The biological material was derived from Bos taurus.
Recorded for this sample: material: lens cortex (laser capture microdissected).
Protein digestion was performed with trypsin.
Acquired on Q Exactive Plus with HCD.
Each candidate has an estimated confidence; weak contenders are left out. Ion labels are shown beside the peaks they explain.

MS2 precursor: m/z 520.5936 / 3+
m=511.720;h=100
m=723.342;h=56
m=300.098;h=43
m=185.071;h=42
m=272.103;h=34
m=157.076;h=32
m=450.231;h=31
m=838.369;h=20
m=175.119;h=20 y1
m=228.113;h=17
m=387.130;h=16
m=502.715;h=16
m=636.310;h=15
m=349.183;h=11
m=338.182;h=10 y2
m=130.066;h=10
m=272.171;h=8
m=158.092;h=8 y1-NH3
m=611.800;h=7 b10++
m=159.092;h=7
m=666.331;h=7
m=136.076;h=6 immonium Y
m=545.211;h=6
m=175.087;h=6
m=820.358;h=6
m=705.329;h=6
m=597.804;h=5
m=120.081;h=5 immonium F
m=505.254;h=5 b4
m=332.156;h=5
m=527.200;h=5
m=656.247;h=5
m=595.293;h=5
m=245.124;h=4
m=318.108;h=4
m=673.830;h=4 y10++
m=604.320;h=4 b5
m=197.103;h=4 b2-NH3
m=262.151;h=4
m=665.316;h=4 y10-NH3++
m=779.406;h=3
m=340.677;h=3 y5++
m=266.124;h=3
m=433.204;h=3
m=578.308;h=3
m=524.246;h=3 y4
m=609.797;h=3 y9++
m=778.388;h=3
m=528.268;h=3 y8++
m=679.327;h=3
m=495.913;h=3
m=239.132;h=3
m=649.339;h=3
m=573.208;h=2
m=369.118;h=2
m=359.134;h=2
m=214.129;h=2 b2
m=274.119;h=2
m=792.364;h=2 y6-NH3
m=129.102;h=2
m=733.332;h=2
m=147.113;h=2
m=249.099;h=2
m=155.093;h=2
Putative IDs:
1. GRQYVFERGEYR | 90%
Backbone bonds with an ion: 8 of 11
Protein's organism: Bos taurus
Stretches of unproven order: G1-R2, F6-E7, G9-E10
Another precursor seems to contribute: HQALQAEIAGHEPR/3 at m/z 519.60, with b2 (266.124), y2 (272.171), b5 (578.308), y5 (595.293), b6 (649.339), y6 (666.331), b7 (778.388)